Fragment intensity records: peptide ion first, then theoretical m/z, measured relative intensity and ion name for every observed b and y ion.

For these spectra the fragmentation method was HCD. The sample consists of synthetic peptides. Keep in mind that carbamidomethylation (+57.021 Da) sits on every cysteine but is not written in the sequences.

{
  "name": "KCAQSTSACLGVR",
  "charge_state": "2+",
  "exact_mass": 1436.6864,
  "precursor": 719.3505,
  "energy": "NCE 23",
  "mz_array": [175.119, 289.133, 331.209, 360.170, 444.293, 488.229, 575.261, 604.324, 655.303, 675.361, 676.308, 762.393, 834.377, 863.440, 950.472, 994.408, 1078.531, 1107.492, 1149.568, 1263.582, 1309.599],
  "intensity_array": [18, 41, 9, 18, 7, 12, 10, 14, 94, 19, 17, 41, 6, 41, 89, 8, 53, 13, 96, 16, 100],
  "assignment": ["y1", "b2", "y3", "b3", "y4", "b4", "b5", "y5", "y12 2+", "y6", "b6", "y7", "b8", "y8", "y9", "b9", "y10", "b10", "y11", "b12", "y12"]
}

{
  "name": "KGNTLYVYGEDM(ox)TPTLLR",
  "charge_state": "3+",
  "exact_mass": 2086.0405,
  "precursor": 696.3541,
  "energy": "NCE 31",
  "mz_array": [175.119, 288.203, 300.167, 300.197, 401.214, 401.287, 502.335, 514.298, 599.388, 677.362, 700.435, 776.430, 847.471, 939.493, 962.498, 996.515, 1091.540, 1125.557, 1148.562, 1240.584],
  "intensity_array": [17, 11, 3, 20, 5, 7, 14, 16, 100, 28, 26, 51, 9, 17, 10, 8, 3, 7, 9, 8],
  "assignment": ["y1", "y2", "b3", "y5 2+", "b4", "y3", "y4", "b5", "y5", "b6", "y6", "b7", "y7", "b8", "y8", "b9", "y9", "b10", "y10", "b11"]
}

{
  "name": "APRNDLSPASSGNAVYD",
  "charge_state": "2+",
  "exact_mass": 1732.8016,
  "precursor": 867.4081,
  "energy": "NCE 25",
  "mz_array": [169.097, 297.108, 325.198, 396.177, 467.214, 505.257, 554.268, 577.283, 634.305, 638.278, 667.352, 669.823, 719.358, 725.310, 754.384, 783.363, 800.889, 812.342, 831.890, 851.437, 922.474, 980.432, 1009.506, 1067.464, 1096.538, 1153.560, 1267.603, 1338.640, 1437.708],
  "intensity_array": [1, 28, 1, 5, 1, 1, 5, 2, 24, 1, 14, 100, 72, 2, 40, 1, 23, 3, 2, 2, 12, 18, 9, 4, 6, 3, 6, 9, 13],
  "assignment": ["b2", "y2", "b3", "y3", "y4", "b10 2+", "b5", "b12 2+", "b13 2+", "y6", "b6", "b14 2+", "b15 2+", "y7", "b7", "y15 2+", "b16 2+", "y8", "y16 2+", "b8", "b9", "y10", "b10", "y11", "b11", "b12", "b13", "b14", "b15"]
}